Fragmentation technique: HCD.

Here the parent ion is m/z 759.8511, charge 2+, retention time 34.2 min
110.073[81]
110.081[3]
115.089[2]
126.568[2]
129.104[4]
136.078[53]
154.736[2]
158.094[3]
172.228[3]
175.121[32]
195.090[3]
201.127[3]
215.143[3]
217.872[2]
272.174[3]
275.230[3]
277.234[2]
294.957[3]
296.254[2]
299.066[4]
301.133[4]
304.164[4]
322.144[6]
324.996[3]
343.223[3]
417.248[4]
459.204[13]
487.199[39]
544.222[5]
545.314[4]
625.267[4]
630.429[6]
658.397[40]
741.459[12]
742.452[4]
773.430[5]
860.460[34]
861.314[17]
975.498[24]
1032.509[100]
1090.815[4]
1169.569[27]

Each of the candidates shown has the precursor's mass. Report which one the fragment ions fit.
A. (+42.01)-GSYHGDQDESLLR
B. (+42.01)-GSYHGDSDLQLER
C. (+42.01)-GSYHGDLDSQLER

Select B ((+42.01)-GSYHGDSDLQLER). Ion types: b and y; matched: 6 for A, 12 for B and 9 for C.

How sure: confident, 99%
Interpreted peaks: y1 at 175.121, y2 at 304.164, y3 at 417.248, y4 at 545.314, y5 at 658.397, y6 at 773.430, y7 at 860.460, y8 at 975.498, y9 at 1032.509, y10 at 1169.569, b4 at 487.199, b5 at 544.222, b8 at 861.314, y1-NH3 at 158.094, a3 at 322.144, a4 at 459.204, internal-HG at 195.090, internal-YH at 301.133, imm(H) at 110.073, imm(Y) at 136.078